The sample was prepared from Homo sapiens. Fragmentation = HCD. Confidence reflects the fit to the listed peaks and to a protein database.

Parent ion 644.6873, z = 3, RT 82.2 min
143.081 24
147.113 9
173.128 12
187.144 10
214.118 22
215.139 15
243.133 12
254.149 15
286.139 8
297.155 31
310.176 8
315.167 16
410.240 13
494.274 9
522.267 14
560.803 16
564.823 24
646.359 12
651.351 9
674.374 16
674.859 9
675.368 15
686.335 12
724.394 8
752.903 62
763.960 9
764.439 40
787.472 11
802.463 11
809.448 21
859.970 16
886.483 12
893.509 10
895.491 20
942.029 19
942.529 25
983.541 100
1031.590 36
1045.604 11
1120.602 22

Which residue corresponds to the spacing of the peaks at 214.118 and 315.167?
Peak-to-peak difference 101.049; matches threonine (T), residue mass 101.048.

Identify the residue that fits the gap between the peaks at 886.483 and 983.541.
A gap of 97.058 fits proline (P), residue mass 97.053.

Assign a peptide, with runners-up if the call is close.
[+43.0058]-VATLGVEVHPLVFHTNR
Reliability: 0.99
Could also be: none found

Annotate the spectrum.
| m/z | ion |
|---|---|
| 143.081 | b1 |
| 187.144 | int. TL-CO |
| 214.118 | b2 |
| 215.139 | int. TL |
| 286.139 | int. GVE |
| 297.155 | b3-H2O |
| 315.167 | b3 |
| 410.240 | b4-H2O |
| 560.803 | y9^2 |
| 674.859 | y11^2 |
| 724.394 | y12^2 |
| 752.903 | y13^2 |
| 809.448 | y14^2 |
| 859.970 | y15^2 |
| 886.483 | y7 |
| 895.491 | y16^2 |
| 983.541 | y8 |
| 1120.602 | y9 |

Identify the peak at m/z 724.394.
What appears at m/z 724.394 is y12^2, namely the last 12 residues (VEVHPLVFHTNR), charge 2+.

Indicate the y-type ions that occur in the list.
y7, y8, y9, y11, y12, y13, y14, y15 and y16.

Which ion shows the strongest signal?
The signal at m/z 983.541 is annotated y8: the last 8 residues (PLVFHTNR), charge 1+.